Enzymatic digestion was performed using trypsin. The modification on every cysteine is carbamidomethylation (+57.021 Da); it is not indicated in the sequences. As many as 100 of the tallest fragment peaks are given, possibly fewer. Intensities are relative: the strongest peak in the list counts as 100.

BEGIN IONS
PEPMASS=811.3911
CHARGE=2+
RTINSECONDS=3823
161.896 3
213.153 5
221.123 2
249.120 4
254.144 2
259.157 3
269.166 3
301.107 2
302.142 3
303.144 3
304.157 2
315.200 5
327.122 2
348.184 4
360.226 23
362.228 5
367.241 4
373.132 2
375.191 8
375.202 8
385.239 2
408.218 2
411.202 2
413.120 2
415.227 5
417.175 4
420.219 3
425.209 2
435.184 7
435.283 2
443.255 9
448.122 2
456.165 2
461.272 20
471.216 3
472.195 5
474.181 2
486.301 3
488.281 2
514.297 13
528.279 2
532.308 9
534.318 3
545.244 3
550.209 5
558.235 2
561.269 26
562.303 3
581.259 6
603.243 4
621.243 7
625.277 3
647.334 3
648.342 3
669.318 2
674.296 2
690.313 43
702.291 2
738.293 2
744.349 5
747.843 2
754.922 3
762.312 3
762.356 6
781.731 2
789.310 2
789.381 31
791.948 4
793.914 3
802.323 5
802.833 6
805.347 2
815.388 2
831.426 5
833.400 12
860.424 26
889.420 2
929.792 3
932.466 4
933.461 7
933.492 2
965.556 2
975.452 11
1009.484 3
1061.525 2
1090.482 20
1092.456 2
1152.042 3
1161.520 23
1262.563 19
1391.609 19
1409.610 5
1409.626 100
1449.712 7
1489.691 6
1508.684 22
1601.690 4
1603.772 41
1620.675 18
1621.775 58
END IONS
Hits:
1) IVFTADDAVEWAER (99%)
Chemical formula: C73H108N18O24
Monoisotopic mass: 1620.7784 Da
Precursor mass error: -6.6 ppm
Matched intensity: 65%
Cleavages seen: 12 of 13
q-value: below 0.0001
Residues whose order the peaks leave open: E13-R14
Fragment assignments: 304.157 y_2, 375.202 y_3, 561.269 y_4, 690.313 y_5, 789.381 y_6, 860.424 y_7, 975.452 y_8, 1090.482 y_9, 1161.520 y_10, 581.259 y_10^2+, 1262.563 y_11, 1409.626 y_12, 1508.684 y_13, 360.226 b_3, 461.272 b_4, 532.308 b_5, 647.334 b_6, 762.356 b_7, 833.400 b_8, 932.466 b_9, 1061.525 b_10, 1391.609 y_12-18, 443.255 b_4-18, 514.297 b_5-18, 744.349 b_7-18, 815.388 b_8-18, 1621.775 precursor, 249.120 int. FT, 373.132 int. ADDA, 435.184 int. FTAD